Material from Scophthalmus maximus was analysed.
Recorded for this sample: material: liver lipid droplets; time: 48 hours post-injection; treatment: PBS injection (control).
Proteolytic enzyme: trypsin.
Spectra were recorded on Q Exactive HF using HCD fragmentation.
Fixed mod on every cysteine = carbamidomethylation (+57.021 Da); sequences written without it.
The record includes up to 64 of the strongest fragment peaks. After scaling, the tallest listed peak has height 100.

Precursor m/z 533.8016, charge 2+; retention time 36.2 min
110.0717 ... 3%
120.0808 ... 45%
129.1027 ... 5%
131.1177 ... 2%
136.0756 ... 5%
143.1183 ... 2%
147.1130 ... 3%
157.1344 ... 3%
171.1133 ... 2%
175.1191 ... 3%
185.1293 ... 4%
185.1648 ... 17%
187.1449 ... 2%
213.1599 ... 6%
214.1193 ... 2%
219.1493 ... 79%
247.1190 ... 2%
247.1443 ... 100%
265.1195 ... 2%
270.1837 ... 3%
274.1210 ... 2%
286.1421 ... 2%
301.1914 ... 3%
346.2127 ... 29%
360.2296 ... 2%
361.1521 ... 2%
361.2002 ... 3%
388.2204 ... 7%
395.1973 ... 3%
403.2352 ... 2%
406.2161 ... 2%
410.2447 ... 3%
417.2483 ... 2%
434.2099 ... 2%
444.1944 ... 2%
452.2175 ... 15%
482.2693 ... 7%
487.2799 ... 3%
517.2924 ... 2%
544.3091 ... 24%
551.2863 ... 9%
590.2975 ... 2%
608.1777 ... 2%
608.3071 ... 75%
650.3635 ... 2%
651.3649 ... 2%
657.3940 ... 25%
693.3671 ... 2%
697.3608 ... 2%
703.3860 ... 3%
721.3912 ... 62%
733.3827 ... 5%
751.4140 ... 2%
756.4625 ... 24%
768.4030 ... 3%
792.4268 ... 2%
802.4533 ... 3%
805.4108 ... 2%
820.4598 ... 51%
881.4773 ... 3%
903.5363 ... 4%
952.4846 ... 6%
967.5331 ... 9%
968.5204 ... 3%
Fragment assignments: [(147.1130, "y1"), (395.1973, "y3"), (452.2175, "y4"), (551.2863, "y5"), (608.3071, "y6"), (721.3912, "y7"), (361.2002, "y7^2"), (820.4598, "y8"), (967.5331, "y9"), (247.1443, "b2"), (346.2127, "b3"), (129.1027, "y1-18"), (388.2204, "y4-64"), (434.2099, "y4-18"), (544.3091, "y6-64"), (590.2975, "y6-18"), (657.3940, "y7-64"), (703.3860, "y7-18"), (756.4625, "y8-64"), (802.4533, "y8-18"), (903.5363, "y9-64"), (219.1493, "a2"), (143.1183, "internal IG-28"), (171.1133, "internal IG"), (185.1648, "internal VI-28"), (213.1599, "internal VI"), (214.1193, "internal GVG"), (270.1837, "internal VIG"), (360.2296, "internal FVI"), (361.1521, "internal GVGM(+15.99)"), (417.2483, "internal FVIG"), (120.0808, "immonium F")]
Candidate peptides: {"VFVIGVGM(+15.99)TK": "99%"}
Modified residues: oxidation on M8 | Molecular formula: C49H83N11O13S | Theoretical neutral mass: 1065.5893 Da | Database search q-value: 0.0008